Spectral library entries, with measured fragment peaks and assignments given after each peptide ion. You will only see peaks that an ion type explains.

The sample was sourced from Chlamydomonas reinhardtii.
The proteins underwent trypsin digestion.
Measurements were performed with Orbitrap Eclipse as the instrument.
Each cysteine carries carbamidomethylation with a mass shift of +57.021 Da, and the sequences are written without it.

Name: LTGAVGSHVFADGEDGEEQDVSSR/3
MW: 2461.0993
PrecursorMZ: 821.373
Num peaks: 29
175.12 31 y1
187.14 66 a2
215.14 50 b2
343.20 41 b4
349.18 97 y3
442.27 37 b5
448.25 43 y4
563.28 61 y5
671.32 30 b14(2+)
691.34 74 y6
728.84 20 b15(2+)
729.34 23 b15(2+) isotope
815.37 42 prec-H2O(3+)
815.70 95 prec-NH3(3+)
886.39 21 b18(2+)
886.89 35 b18(2+) isotope
949.42 30 y8
969.52 22 b10
1006.44 71 y9
1010.93 30 y19(2+)
1011.43 46 y19(2+) isotope
1040.55 24 b11
1060.46 24 y20(2+)
1060.96 34 y20(2+) isotope
1115.48 30 y22-H2O(2+)
1121.47 66 y10
1124.49 100 y22(2+)
1155.58 29 b12
1175.01 23 y23(2+)
Assignment confidence: 0.99

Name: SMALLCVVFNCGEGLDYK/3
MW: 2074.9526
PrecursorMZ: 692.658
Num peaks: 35
185.13 8 internal-AL
191.08 65 a2
219.08 65 b2
232.11 15 internal-CV-CO
260.11 22 internal-CV
274.12 14 internal-LC
290.12 64 b3
310.18 47 y2
359.17 18 internal-CVV
373.19 19 internal-LCV
385.19 12 b4-H2O
403.20 34 b4
425.20 38 y3
461.14 17 internal-NCGE
471.21 25 y8(2+)
488.29 11 a5
498.27 17 b5-H2O
516.28 15 b5
528.23 20 y9(2+)
595.31 52 y5
601.76 24 y10(2+)
651.29 17 y11(2+)
658.31 17 b6-H2O
676.31 24 b6
724.35 10 y6
775.38 52 b7
780.85 24 y13(2+)
781.37 100 y7
874.45 18 b8
941.40 53 y8
1055.45 74 y9
1185.49 37 y10-NH3
1202.51 94 y10
1301.58 34 y11
1400.65 12 y12
Assignment confidence: 0.99